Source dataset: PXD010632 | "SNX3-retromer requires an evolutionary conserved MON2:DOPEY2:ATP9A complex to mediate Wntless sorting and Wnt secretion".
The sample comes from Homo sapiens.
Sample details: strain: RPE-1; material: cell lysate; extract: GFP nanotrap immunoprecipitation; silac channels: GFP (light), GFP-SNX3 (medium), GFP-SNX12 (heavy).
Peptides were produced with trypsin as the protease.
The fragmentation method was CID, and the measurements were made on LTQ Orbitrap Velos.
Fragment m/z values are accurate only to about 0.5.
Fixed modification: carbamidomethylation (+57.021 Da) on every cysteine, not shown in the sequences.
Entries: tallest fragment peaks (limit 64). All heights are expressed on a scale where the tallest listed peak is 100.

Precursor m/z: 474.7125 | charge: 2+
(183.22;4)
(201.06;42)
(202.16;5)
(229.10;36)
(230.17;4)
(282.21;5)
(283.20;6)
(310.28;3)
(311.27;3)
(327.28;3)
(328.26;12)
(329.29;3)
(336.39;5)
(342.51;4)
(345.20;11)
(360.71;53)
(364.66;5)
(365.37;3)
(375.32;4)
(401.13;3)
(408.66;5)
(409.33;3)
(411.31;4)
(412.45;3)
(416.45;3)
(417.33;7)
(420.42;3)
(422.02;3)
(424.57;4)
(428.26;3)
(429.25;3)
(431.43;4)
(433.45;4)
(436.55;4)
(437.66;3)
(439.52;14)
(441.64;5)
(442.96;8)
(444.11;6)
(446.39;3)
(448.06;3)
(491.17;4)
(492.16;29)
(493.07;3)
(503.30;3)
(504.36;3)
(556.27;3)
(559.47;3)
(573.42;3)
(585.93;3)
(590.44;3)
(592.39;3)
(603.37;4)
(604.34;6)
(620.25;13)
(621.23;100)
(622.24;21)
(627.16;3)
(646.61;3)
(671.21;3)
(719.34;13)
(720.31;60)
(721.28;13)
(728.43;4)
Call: DLVEM[Oxidation]CR[Label:13C(6)15N(4)]
Conf.: almost certain, 99%
PTMs: oxidation on M5 and a heavy SILAC label on R7
Theoretical neutral mass: 947.4080 Da
Precursor mass error: +2.6 ppm
Explained intensity: 63%
Protein's organism: Homo sapiens
Neutral mass: 947.410 Da
Order not shown by the fragments: D1-L2, C6-R7
Fragment assignments:
  621.23 y4+
  720.31 y5+
  360.71 y5++
  201.06 a2+
  229.10 b2+
  492.16 y3+
  622.24 y4+ iso1
  721.28 y5+ iso1
  328.26 b3+
  345.20 y2+
  493.07 y3+ iso1
  310.28 b3-H2O+